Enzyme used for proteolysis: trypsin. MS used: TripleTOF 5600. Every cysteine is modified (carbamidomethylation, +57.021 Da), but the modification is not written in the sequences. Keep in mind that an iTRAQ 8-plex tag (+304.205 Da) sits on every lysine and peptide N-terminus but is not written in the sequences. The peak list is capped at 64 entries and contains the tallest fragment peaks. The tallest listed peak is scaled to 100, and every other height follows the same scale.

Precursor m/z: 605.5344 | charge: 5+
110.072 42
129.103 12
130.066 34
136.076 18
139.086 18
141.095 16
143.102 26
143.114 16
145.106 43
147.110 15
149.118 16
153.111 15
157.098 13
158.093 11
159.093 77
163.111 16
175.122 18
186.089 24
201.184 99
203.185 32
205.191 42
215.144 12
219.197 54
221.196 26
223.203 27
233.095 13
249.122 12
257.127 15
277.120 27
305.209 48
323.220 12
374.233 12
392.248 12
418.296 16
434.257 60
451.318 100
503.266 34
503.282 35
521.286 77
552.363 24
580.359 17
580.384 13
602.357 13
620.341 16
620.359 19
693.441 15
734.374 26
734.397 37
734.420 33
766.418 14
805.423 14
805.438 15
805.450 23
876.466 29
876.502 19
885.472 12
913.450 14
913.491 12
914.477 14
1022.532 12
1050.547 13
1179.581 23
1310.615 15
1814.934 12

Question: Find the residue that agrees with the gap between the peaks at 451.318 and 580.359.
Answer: The peaks are 129.041 apart, matching glutamate (E) with residue mass 129.043.

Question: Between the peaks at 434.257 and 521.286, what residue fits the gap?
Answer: The residue mass of serine (S) is 87.032, which matches the gap of 87.029.

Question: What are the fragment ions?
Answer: tag ion at 305.209, b1 at 434.257, y1 at 451.318, b2-H2O at 503.282, b2 at 521.286, y2 at 580.359, b3 at 620.359, y3 at 693.441, b4 at 734.397, b5 at 805.438, b6 at 876.466

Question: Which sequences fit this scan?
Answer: ESVNAAFEMTLTEGNKLEK
Conf.: very high

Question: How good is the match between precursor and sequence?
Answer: The computed m/z is 605.5355; the error is therefore -1.9 ppm.

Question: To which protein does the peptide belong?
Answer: Enoyl-CoA hydratase, mitochondrial (A0ABI7X9J1), residues 466 to 484.